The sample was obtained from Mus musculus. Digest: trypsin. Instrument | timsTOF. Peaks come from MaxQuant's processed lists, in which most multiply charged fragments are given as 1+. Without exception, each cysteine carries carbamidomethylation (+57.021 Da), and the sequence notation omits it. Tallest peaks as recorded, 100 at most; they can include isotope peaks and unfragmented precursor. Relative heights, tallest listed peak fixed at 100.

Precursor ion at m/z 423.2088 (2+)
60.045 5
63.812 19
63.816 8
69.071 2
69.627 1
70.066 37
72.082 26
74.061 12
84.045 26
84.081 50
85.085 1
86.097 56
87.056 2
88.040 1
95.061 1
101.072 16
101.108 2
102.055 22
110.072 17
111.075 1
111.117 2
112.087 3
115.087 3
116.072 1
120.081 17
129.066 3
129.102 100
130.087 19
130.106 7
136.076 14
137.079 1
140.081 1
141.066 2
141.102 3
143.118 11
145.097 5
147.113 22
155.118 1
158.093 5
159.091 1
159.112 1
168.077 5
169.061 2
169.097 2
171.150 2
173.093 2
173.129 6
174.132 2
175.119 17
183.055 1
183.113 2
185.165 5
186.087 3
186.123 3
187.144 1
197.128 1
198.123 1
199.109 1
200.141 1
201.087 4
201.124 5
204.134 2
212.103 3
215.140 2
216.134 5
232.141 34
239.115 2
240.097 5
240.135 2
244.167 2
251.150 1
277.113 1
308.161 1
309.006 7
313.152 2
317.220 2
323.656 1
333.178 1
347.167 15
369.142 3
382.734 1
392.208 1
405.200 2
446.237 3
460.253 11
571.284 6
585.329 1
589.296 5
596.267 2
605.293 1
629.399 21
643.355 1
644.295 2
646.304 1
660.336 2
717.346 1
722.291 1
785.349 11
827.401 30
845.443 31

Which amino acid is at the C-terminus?
Arginine, R.

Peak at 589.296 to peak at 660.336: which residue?
Observed 71.040, residue mass 71.037, matched to alanine (A).

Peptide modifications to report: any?
No, none.

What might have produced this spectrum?
QGAEIDGR
Chance of being right: 0.99
Next best: none found

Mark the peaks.
- 84.05: immonium E-H2O
- 86.10: immonium L/I
- 88.04: immonium D
- 101.07: a1
- 102.06: immonium E
- 112.09: immonium R-NH3
- 158.09: a2
- 168.08: b2-H2O
- 169.06: b2-NH3
- 175.12: y1
- 186.09: b2
- 232.14: y2
- 239.12: b3-H2O
- 240.10: b3-NH3
- 347.17: y3
- 369.14: b4-NH3
- 460.25: y4
- 571.28: y5-H2O
- 589.30: y5
- 596.27: b6-H2O
- 660.34: y6
- 717.35: y7

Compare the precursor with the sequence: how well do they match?
The theoretical value, m/z 423.2092, yields a relative error of -1.0 ppm.

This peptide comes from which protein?
Nucleolin (Ncl, P09405), residues 452 to 459.